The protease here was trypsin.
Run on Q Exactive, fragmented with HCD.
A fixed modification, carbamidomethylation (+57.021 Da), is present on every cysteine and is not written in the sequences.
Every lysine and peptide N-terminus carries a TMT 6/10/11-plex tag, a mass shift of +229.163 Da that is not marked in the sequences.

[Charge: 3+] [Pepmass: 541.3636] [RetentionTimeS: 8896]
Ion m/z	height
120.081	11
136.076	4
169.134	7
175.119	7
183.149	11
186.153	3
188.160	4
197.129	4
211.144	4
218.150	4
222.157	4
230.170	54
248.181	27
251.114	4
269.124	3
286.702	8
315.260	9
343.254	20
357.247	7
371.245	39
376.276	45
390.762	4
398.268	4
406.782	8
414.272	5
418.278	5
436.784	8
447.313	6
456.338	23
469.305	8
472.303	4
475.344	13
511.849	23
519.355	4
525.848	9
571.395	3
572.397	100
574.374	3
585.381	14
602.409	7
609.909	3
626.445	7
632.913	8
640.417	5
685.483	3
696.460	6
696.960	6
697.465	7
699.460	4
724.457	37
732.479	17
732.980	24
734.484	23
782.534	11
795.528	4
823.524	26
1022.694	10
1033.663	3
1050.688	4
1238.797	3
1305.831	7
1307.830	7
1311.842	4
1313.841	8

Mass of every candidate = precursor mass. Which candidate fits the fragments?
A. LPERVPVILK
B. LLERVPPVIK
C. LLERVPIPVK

Answer: C, LLERVPIPVK.

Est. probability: 99%
Marked peaks: 169.134 is internal VP-CO, 183.149 is internal PI-CO, 197.129 is internal VP, 211.144 is internal PI, 230.170 is cleaved tag, 286.702 is y3 2+, 315.260 is a1, 343.254 is b1, 371.245 is b4 2+, 376.276 is y1, 456.338 is b2, 469.305 is b6 2+, 475.344 is y2, 519.355 is y7 2+, 525.848 is b7 2+, 572.397 is y3, 574.374 is b8 2+, 585.381 is b3, 640.417 is y9 2+, 685.483 is y4, 724.457 is b4-NH3, 782.534 is y5, 823.524 is b5-NH3, 1022.694 is a7, 1033.663 is b7-NH3, 1050.688 is b7